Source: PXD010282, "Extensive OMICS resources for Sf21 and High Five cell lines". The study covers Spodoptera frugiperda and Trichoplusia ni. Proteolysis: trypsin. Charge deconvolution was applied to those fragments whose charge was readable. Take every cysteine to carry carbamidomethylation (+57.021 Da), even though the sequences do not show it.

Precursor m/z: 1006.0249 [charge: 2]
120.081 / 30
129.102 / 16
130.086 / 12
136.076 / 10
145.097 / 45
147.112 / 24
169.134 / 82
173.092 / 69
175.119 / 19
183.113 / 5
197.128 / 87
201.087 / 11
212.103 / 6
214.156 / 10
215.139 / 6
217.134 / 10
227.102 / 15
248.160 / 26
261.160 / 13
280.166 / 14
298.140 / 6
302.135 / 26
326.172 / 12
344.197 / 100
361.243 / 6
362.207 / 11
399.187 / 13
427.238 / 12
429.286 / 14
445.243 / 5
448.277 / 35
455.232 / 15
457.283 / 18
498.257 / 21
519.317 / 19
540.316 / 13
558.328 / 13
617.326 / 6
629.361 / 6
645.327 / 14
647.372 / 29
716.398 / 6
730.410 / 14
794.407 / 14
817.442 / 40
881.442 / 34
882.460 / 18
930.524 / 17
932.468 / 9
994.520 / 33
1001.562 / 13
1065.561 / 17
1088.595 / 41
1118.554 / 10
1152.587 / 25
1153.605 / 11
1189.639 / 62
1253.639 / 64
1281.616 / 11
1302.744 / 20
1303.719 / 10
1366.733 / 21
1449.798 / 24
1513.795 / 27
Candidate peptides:
- TAEPVFLTSALSM[Oxidation]GAASLTK (prob. 0.99)
Formula: C88H147N21O30S | Theoretical neutral mass: 2010.0343 Da | Precursor mass error: +0.4 ppm | Explained intensity: 84% | Backbone bonds with an ion: 17 of 19 | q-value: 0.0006 | Precursor neutral mass: 2010.035 Da | Residues the ladder does not order: T1-A2, G14-A15
Assigned peaks: 147.11 is y1, 248.16 is y2, 361.24 is y3, 448.28 is y4, 519.32 is y5, 647.37 is y7, 794.41 is y8, 881.44 is y9, 994.52 is y10, 1065.56 is y11, 1152.59 is y12, 1253.64 is y13, 1366.73 is y14, 1513.80 is y15, 173.09 is b2, 302.14 is b3, 399.19 is b4, 498.26 is b5, 645.33 is b6, 129.10 is y1-H2O, 130.09 is y1-NH3, 629.36 is y7-H2O, 730.41 is y8-CH4SO, 817.44 is y9-CH4SO, 930.52 is y10-CH4SO, 1001.56 is y11-CH4SO, 1088.60 is y12-CH4SO, 1189.64 is y13-CH4SO, 1449.80 is y15-CH4SO, 145.10 is a2, 617.33 is a6, 169.13 is internal PV-CO, 197.13 is internal PV, 201.09 is internal AE, 215.14 is internal LT, 227.10 is internal EP, 261.16 is internal FL, 298.14 is internal AEP, 326.17 is internal EPV, 344.20 is internal PVF, 362.21 is internal FLT, 457.28 is internal PVFL, 558.33 is internal PVFLT, 120.08 is F immonium